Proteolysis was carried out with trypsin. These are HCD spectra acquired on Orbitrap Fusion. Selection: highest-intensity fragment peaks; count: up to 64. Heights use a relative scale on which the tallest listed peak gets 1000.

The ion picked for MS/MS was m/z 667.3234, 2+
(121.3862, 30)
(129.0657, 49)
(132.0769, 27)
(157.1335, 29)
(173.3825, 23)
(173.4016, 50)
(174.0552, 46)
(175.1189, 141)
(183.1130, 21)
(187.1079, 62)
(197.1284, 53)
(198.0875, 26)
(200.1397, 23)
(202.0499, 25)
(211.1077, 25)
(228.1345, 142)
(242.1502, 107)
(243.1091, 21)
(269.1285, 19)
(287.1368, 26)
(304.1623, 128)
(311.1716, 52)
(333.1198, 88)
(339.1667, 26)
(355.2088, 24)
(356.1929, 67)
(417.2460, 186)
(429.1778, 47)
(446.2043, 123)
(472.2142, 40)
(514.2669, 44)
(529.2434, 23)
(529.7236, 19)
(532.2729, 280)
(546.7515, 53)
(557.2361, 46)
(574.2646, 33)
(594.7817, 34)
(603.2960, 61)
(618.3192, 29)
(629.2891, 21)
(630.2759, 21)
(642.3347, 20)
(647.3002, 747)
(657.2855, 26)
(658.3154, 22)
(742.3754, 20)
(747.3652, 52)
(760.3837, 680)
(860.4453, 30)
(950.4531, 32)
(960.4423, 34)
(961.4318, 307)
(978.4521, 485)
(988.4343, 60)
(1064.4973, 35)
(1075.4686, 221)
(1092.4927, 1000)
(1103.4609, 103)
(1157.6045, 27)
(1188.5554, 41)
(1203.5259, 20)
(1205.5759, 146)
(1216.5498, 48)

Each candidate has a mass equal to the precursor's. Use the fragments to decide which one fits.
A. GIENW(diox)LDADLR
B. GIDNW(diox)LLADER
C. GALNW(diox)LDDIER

Option C.

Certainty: high, 90%
Marked peaks:
ion	m/z
b2	129.0657
y1	175.1189
internal-LN-CO	200.1397
internal-LN	228.1345
b3	242.1502
y2-NH3	287.1368
y2	304.1623
internal-NW(diox)	333.1198
b4-NH3	339.1667
b4	356.1929
y3	417.2460
internal-LNW(diox)	446.2043
y4-H2O	514.2669
y4	532.2729
y8 2+	546.7515
b5-NH3	557.2361
b5	574.2646
y9-NH3 2+	594.7817
y9 2+	603.2960
y5-H2O	629.2891
y5-NH3	630.2759
y5	647.3002
precursor-H2O 2+	658.3154
y6-H2O	742.3754
y6	760.3837
y7-H2O	960.4423
y7-NH3	961.4318
y7	978.4521
y8-NH3	1075.4686
y8	1092.4927
y9-NH3	1188.5554
y9	1205.5759